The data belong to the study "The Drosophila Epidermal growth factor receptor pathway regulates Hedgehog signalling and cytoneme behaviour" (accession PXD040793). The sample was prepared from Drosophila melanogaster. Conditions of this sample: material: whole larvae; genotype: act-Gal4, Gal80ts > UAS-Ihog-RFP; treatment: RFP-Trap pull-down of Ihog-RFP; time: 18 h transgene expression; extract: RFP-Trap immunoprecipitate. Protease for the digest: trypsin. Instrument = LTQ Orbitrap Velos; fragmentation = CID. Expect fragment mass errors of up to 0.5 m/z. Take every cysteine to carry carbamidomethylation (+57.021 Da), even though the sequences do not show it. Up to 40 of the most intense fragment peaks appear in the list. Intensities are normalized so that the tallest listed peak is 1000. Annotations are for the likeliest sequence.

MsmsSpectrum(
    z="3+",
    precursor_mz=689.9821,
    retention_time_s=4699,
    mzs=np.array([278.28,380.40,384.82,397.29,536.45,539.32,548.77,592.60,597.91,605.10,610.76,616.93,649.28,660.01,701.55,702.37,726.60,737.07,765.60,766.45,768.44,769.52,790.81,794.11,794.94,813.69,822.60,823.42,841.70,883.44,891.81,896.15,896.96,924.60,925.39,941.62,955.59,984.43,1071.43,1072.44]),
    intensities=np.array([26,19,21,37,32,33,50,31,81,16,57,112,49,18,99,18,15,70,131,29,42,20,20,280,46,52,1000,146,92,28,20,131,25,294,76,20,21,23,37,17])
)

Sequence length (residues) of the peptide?
21 amino acid residues.

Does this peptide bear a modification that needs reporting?
The answer is no.

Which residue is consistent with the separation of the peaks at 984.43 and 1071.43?
The peaks are 87.00 apart, matching serine (S) with residue mass 87.03.

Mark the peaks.
768.44  y7
384.82  y7^2
883.44  y8
984.43  y9
1071.43  y10
536.45  y10^2
737.07  y14^2
794.11  y16^2
822.60  y17^2
896.15  y18^2
597.91  y18^3
924.60  y19^2
616.93  y19^3
278.28  b3
701.55  y13^2 or b15^2
765.60  y15^2 or b17^2
769.52  y7 iso1
1072.44  y10 iso1

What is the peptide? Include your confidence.
GYGFGGGAGCLSTDTGAHLNR [99%]

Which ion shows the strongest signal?
That's y17^2 at m/z 822.60, in other words the last 17 residues (GGGAGCLSTDTGAHLNR), charge 2+.

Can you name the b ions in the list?
b3.